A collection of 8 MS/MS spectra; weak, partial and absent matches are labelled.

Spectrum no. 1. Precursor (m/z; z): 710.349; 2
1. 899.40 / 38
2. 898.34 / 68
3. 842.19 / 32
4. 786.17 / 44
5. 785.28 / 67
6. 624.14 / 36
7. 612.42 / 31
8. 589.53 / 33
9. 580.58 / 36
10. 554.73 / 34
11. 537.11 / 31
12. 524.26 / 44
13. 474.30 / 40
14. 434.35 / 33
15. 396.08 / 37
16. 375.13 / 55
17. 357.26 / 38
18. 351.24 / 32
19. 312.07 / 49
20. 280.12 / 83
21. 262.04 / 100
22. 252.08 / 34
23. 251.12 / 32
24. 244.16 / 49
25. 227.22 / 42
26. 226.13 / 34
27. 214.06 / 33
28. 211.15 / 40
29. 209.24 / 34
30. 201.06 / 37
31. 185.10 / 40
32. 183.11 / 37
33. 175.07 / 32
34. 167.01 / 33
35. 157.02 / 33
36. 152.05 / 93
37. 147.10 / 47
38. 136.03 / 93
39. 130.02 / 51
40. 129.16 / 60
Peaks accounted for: 147.10: y1, 262.04: y2, 375.13: y3, 474.30: y4, 785.28: y7, 898.34: y8, 554.73: y10(2+), 312.07: b3, 214.06: b3-98, 786.17: y7 M+1, 899.40: y8 M+1
Peptide candidates:
#1 SGS(ph)PLLSSHVLDK (high)
Calculated monoisotopic mass: 1418.6807 Da
Explained intensity: 32%
Precursor neutral mass: 1418.683 Da

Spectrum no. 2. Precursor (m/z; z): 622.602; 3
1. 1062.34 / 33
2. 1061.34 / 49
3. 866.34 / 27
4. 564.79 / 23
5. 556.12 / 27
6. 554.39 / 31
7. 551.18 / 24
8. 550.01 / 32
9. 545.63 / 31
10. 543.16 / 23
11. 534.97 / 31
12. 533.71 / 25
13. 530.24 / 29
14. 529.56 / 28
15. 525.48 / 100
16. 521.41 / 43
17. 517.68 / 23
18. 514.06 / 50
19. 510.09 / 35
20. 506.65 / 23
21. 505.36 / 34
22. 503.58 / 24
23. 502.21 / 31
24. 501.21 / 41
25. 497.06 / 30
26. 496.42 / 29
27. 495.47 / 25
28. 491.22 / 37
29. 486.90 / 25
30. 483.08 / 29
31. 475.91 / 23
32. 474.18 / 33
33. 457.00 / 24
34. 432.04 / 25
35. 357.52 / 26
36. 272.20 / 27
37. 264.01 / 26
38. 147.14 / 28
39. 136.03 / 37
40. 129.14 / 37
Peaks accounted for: no assignments
Peptide candidates: not identified
Precursor neutral mass: 1864.784 Da

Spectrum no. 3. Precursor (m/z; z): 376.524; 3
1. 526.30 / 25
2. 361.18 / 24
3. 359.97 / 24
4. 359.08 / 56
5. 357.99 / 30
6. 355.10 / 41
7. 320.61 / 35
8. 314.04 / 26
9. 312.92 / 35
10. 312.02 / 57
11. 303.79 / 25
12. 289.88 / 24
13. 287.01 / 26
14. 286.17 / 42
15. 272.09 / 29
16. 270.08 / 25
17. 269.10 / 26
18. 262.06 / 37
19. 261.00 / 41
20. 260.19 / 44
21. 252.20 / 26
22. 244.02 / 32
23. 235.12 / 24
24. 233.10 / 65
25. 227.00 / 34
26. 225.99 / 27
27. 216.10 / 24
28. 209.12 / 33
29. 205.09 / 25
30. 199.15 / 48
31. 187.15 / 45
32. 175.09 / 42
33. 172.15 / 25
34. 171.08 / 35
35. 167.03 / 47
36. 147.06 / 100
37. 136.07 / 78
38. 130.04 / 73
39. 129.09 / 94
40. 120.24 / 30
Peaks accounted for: no assignments
Peptide candidates: unidentified
Precursor neutral mass: 1126.550 Da

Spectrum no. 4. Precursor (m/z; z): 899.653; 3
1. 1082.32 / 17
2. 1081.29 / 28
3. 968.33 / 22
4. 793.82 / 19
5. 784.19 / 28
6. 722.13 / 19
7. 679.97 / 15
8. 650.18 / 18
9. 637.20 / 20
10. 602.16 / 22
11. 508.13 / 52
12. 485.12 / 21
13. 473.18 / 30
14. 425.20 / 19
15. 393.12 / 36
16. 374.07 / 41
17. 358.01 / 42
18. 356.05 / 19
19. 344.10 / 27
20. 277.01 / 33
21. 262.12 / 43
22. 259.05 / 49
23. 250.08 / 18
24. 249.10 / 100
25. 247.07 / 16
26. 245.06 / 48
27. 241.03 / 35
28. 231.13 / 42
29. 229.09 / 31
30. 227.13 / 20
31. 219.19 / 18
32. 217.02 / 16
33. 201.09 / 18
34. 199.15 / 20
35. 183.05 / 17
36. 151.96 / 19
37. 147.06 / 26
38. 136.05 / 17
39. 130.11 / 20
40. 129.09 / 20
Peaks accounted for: no assignments
Peptide candidates: no reliable match
Precursor neutral mass: 2695.937 Da

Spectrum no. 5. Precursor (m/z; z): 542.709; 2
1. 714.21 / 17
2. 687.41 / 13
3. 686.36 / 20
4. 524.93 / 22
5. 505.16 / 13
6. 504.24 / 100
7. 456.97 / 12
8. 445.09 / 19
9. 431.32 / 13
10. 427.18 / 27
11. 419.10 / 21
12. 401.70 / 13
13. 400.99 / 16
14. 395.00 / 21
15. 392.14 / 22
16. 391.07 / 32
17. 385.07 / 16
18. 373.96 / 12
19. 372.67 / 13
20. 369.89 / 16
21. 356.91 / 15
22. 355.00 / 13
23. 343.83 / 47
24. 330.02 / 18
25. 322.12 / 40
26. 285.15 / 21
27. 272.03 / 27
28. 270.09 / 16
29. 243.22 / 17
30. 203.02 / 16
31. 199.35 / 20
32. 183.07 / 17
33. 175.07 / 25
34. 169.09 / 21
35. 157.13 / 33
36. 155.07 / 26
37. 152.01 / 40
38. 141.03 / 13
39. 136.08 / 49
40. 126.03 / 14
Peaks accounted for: 322.12: y2, 203.02: b2, 369.89: b3, 157.13: y1-18, 391.07: y3-98, 504.24: y4-98, 272.03: b3-98, 385.07: b4-98, 175.07: y1 or a2, 505.16: y4-98 M+1
Peptide candidates:
#1 SDS(ph)LLS(ph)FR (moderate)
#2 S(ph)DSLLS(ph)FR (very low)
Positional isomers that this scan does not fully resolve.
Precursor neutral mass: 1083.403 Da

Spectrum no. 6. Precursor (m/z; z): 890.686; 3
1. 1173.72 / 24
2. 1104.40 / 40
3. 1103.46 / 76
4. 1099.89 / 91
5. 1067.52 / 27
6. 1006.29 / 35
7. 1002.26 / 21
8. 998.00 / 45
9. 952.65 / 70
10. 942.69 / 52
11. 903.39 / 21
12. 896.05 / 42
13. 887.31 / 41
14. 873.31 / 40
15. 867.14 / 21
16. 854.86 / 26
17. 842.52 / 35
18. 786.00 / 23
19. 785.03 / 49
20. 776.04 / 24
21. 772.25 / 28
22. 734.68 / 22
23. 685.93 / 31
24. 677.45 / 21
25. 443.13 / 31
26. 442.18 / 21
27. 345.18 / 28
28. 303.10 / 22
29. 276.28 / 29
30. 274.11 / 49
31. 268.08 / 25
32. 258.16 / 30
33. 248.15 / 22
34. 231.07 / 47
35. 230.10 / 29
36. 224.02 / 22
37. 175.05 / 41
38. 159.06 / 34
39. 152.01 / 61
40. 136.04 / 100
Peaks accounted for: no assignments
Peptide candidates: unknown
Precursor neutral mass: 2669.036 Da

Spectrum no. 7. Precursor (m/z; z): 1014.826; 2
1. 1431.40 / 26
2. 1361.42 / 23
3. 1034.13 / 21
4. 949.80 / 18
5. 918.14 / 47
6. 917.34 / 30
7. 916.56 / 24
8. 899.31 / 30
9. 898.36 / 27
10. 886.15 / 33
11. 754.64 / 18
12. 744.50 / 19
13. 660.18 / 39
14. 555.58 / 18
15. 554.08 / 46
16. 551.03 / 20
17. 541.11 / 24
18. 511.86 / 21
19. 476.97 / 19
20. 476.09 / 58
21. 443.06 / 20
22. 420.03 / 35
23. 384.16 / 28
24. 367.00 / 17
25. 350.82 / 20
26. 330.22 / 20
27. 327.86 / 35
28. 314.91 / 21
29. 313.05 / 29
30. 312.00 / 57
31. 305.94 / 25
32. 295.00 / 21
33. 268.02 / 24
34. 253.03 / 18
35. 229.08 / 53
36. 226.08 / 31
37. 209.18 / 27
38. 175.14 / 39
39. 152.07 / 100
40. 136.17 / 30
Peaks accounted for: no assignments
Peptide candidates: no confident match
Precursor neutral mass: 2027.637 Da

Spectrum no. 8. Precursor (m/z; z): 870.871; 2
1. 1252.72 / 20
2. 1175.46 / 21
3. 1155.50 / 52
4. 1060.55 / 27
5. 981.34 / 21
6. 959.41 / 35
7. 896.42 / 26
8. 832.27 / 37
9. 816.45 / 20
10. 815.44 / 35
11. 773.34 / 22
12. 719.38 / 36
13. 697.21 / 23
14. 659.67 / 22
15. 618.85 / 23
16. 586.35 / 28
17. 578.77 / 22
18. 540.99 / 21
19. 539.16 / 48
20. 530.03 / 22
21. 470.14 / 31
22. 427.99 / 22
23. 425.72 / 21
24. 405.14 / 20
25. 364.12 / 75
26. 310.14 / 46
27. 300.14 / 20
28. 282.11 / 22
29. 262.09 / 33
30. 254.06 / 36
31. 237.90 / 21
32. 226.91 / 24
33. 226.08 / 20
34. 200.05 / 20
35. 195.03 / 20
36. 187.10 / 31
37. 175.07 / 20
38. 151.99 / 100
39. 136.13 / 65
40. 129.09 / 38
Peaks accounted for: no assignments
Peptide candidates: unassigned
Precursor neutral mass: 1739.727 Da

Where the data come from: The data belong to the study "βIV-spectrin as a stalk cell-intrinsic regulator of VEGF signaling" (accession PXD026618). Species sampled: Mus musculus. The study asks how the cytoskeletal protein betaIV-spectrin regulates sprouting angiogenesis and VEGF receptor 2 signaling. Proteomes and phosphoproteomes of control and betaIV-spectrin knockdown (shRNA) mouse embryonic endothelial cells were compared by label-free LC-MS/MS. Instrument for these spectra: Orbitrap Fusion Lumos. Expect fragment mass errors of up to 0.5 m/z.